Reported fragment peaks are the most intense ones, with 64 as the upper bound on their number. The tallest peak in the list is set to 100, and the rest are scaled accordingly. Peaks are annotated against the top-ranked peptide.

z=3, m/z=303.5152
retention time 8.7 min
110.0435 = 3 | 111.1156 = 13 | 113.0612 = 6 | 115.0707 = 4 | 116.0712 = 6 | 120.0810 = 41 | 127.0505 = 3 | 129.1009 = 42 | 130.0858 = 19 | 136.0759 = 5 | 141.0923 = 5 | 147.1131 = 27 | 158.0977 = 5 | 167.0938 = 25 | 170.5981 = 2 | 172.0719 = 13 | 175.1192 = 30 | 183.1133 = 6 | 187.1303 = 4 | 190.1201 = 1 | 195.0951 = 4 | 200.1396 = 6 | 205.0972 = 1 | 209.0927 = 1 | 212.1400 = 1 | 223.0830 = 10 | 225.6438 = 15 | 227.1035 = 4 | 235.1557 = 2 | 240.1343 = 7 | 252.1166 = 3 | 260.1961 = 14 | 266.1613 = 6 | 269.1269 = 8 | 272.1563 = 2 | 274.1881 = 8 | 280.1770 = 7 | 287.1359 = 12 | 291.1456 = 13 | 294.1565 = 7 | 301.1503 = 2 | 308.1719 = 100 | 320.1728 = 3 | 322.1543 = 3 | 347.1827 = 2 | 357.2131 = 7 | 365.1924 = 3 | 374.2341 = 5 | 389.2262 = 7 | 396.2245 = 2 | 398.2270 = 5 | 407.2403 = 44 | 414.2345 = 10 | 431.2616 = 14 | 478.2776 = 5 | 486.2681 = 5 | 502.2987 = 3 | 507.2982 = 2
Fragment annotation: 129.10 = y1-H2O; 130.09 = y1-NH3; 147.11 = y1; 172.07 = GN internal; 260.20 = y2; 266.16 = H[+57.0215]V-CO internal; 280.18 = a2; 294.16 = H[+57.0215]V internal; 308.17 = b2; 357.21 = y3-NH3; 365.19 = H[+57.0215]VA internal; 389.23 = b3-H2O; 398.23 = y7²⁺; 407.24 = b3; 414.23 = y4-NH3; 431.26 = y4; 478.28 = b4; 502.30 = y5
Top candidate: LH[+57.0215]VAGNLK, likely; else [+57.0215]-LHVAGNLK, unlikely
These differ only in where the modification sits.
Protein's organism: Homo sapiens
Observed mass: 907.524 Da

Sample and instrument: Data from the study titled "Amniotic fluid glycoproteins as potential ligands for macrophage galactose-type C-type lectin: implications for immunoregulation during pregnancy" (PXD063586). Organism: Homo sapiens. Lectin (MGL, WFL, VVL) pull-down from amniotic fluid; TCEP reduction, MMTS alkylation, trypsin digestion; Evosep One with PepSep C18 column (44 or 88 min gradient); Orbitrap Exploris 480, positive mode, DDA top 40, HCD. Sample conditions: material: amniotic fluid. Proteins were cut into peptides with trypsin. The instrument in this experiment was Orbitrap Exploris 480.